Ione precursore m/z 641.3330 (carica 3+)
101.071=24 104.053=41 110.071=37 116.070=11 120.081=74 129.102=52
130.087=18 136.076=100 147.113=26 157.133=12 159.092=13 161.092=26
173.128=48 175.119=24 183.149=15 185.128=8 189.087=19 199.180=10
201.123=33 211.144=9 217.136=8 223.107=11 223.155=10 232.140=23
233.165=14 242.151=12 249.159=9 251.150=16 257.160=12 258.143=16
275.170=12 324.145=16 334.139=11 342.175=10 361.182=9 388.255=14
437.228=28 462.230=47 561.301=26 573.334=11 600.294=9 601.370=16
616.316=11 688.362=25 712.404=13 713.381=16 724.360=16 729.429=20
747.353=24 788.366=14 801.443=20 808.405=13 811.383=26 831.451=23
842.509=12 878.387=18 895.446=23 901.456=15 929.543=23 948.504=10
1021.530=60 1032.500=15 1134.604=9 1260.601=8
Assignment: TSYLWHIPLSYVTEGR
Confidence: 0.99
Other possibilities: nothing close
PTMs: none
Molecular formula: C90H132N22O25
Calculated mass: 1920.9734 Da
Backbone bonds with an ion: 9 of 15
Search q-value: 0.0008
From protein: Leucyl-cystinyl aminopeptidase (LNPEP, Q9UIQ6)
Position in protein: 648-663
Order not fixed by the main ion series: T1-S2, Y3-H6, P8-S10
Fragment annotation:
- y1, 175.119
- y2, 232.140
- y3, 361.182
- y4, 462.230
- y5, 561.301
- y6, 724.360
- y9, 1021.530
- y10, 1134.604
- b2, 189.087
- b6, 788.366
- b7, 901.456
- y4-NH3^2, 223.107
- b3-H2O, 334.139
- a2, 161.092
- int. LWH, 437.228
- int. YLWH, 600.294
- immonium H, 110.071
- immonium Y, 136.076
- immonium W, 159.092

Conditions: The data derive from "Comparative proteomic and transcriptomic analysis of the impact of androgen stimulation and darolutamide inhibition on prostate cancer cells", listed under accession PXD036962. Taxonomy: Homo sapiens. Experimental condition: strain: VCaP; material: prostate cancer cell line. For digestion, trypsin was used. MS2 spectra: HCD, acquired on Q Exactive Plus.